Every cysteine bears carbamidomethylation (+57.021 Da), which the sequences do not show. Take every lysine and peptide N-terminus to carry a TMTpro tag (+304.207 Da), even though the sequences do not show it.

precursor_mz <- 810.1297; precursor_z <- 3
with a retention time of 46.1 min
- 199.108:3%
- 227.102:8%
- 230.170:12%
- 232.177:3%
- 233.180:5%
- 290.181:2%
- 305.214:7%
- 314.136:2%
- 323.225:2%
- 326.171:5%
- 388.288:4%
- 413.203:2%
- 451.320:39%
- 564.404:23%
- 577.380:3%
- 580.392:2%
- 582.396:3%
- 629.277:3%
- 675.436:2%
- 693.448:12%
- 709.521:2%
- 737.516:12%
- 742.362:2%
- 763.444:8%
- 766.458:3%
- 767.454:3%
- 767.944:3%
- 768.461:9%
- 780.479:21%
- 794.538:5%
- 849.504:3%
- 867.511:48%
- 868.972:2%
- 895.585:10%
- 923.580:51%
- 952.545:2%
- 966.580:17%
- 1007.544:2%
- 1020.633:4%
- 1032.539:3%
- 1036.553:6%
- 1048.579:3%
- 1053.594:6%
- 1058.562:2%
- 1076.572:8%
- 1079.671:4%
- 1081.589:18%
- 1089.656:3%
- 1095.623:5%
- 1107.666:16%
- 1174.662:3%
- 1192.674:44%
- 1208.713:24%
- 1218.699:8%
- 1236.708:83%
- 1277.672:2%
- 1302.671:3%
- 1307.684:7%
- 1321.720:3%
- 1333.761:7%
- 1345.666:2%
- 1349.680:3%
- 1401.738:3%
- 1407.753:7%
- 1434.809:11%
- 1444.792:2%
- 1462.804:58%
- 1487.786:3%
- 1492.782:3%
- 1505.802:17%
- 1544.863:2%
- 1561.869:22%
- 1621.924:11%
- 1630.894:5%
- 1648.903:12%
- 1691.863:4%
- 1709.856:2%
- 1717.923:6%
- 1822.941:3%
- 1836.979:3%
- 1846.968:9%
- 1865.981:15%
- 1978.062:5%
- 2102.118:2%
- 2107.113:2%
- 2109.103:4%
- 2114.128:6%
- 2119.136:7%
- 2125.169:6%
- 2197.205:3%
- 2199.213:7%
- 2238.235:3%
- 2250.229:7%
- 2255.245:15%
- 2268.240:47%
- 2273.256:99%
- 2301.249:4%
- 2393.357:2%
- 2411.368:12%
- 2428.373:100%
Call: KGEPSEPEVSSEIK (99%)
Mods: only the fixed ones
Precursor error: -0.2 ppm
Matched intensity: 64%
Cleavages seen: 13 of 13
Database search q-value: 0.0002
Protein: peptidylprolyl isomerase (Fkbp15, A0A8I6A7U0)
Location: 1005-1018
Organism: Rattus norvegicus
Measured neutral mass: 2427.367 Da
Ion assignments: y1 (451.320), y2 (564.404), y3 (693.448), y4 (780.479), y5 (867.511), y6 (966.580), y7 (1095.623), y8 (1192.674), y9 (1321.720), y11 (1505.802), y13 (1691.863), b1 (737.516), b2 (794.538), b3 (923.580), b4 (1020.633), b5 (1107.666), b6 (1236.708), b7 (1333.761), b8 (1462.804), b9 (1561.869), b10 (1648.903), b13 (1978.062), y3-H2O (675.436), y5-H2O (849.504), y8-H2O (1174.662), y11-H2O (1487.786), b5-H2O (1089.656), b6-H2O (1218.699), b8-H2O (1444.792), b10-H2O (1630.894), b11-H2O (1717.923), b12-H2O (1846.968), a1 (709.521), a3 (895.585), a5 (1079.671), a6 (1208.713), a8 (1434.809), p (2428.373), int EP-CO (199.108), int EP (227.102), int EPS (314.136), int PEV (326.171), int PEVS (413.203), int PEVSSE (629.277), intact tag (305.214)

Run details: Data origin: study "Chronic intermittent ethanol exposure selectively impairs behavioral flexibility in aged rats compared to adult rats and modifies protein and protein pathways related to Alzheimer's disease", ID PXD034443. The sample was sourced from Rattus norvegicus. Sample details: material: hippocampus; time: young adult (8 weeks old at start); tmt mix: ethanol gavage and water gavage rats; fraction: 22. Proteolytic enzyme: trypsin. Instrument for these spectra: Q Exactive HF.